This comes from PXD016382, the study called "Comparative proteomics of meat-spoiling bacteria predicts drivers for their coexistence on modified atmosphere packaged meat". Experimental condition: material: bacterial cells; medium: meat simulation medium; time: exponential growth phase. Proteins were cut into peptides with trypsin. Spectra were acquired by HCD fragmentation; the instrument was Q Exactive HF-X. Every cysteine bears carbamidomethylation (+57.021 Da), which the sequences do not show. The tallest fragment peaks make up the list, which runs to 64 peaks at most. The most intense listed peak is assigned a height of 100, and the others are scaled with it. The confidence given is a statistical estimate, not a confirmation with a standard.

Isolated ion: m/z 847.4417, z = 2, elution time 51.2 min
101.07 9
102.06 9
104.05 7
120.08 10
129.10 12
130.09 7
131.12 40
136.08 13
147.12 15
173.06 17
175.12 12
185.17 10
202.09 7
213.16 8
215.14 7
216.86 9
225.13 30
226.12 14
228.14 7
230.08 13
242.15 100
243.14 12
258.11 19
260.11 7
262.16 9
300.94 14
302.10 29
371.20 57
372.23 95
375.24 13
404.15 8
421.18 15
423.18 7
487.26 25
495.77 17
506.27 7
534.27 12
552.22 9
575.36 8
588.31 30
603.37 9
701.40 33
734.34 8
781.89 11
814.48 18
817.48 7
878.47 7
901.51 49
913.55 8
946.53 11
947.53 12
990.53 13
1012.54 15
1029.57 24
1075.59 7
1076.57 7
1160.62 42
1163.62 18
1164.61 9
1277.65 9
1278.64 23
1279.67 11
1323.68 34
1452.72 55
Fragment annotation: 147.12: y1+ +K, 372.23: y3+ +PQ, 487.26: y4+ +D, 588.31: y5+ +T, 701.40: y6+ +L, 814.48: y7+ +L, 901.51: y8+ +S, 1029.57: y9+ +Q, 1160.62: y10+ +M, 1323.68: y11+ +Y, 1452.72: y12+ +E, 242.15: b2+ +IQ, 371.20: b3+ +E, 534.27: b4+ +Y, 129.10: y1-H2O+, 130.09: y1-NH3+, 1012.54: y9-NH3+, 781.89: y13-H2O++, 225.13: b2-NH3+, 215.14: internal LT, 226.12: internal PQ, 258.11: internal QE, 260.11: internal MQ, 421.18: internal QEY, 423.18: internal YMQ, 552.22: internal QEYM, 101.07: imm. Q, 102.06: imm. E, 104.05: imm. M, 136.08: imm. Y
Sequences that fit:
1) IQEYMQSLLTDPQK, secure, 99%
Molecular formula: C74H120N18O25S; Precursor error: +17.4 ppm; Explained intensity: 66%; Backbone bonds with an ion: 11 of 13; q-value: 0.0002; Protein's organism: Brochothrix thermosphacta; Order not fixed by the main ion series: I1-Q2, P12-Q13
Likely also present: GDELDSEEELTVLSR, 2+, precursor 846.41. Ions: 173.06: b2+, 175.12: y1+, 262.16: y2+, 302.10: b3+, 375.24: y3+, 575.36: y5+, 946.53: y8+, 1075.59: y9+